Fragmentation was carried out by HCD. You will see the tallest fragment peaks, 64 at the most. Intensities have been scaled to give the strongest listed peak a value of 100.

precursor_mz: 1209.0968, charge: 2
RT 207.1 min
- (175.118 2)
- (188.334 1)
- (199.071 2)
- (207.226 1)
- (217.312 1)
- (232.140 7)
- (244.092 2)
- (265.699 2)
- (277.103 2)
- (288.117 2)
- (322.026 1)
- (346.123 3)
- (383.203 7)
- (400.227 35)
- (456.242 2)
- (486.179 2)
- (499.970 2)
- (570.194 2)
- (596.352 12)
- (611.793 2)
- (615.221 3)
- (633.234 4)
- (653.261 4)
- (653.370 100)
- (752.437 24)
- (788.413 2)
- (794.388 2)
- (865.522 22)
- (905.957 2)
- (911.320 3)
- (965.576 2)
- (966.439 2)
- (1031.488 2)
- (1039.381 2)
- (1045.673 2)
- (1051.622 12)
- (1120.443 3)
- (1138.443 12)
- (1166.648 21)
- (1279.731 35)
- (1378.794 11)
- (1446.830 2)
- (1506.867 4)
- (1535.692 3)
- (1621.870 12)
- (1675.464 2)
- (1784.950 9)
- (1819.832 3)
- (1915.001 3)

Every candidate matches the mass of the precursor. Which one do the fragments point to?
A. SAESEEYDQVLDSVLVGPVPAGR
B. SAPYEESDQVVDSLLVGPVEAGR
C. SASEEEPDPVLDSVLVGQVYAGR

A, that is, SAESEEYDQVLDSVLVGPVPAGR.

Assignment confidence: near certain
Ion assignments: 175.12: y1, 232.14: y2, 400.23: y4, 596.35: y6, 653.37: y7, 752.44: y8, 865.52: y9, 1051.62: y11, 1166.65: y12, 1279.73: y13, 1378.79: y14, 1506.87: y15, 1621.87: y16, 1784.95: y17, 288.12: b3, 633.23: b6, 911.32: b8, 1039.38: b9, 1138.44: b10, 383.20: y4-NH3, 486.18: b5-H2O, 615.22: b6-H2O, 1120.44: b10-H2O, 244.09: int. DQ, 346.12: int. ESE, 456.24: int. DQVL